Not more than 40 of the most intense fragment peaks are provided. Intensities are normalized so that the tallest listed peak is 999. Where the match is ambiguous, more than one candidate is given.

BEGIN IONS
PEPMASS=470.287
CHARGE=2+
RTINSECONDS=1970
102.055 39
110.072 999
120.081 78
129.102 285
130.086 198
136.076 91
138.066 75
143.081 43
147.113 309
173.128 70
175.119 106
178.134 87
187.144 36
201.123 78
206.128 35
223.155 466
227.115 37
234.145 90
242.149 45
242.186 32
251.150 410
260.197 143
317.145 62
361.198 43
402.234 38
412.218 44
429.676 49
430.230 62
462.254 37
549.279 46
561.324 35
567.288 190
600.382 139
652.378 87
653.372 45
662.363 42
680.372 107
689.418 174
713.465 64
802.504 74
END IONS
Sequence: HLSTAGILK (99%)
Mods: none | Calculated monoisotopic mass: 938.5549 Da | Matched intensity: 75% | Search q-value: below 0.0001 | Protein match: Zinc finger 30C (zf30C, O44122) | Residues: 581-589 | Taxon: Drosophila melanogaster | Neutral mass: 938.559 Da
Fragment matches: 147.11 y1 +K, 260.20 y2 +L, 689.42 y7, 802.50 y8 +L, 251.15 b2 +HL, 567.29 b6, 680.37 b7 +I, 129.10 y1-H2O, 130.09 y1-NH3, 242.19 y2-H2O, 549.28 b6-H2O, 662.36 b7-H2O, 223.16 a2, 652.38 a7, 173.13 int LS-CO, 201.12 int LS, 242.15 int AGI, 317.15 int STAG, 110.07 immonium H

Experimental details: Source species: Drosophila melanogaster. Protease for the digest: trypsin. Recorded with HCD fragmentation (instrument: Q Exactive).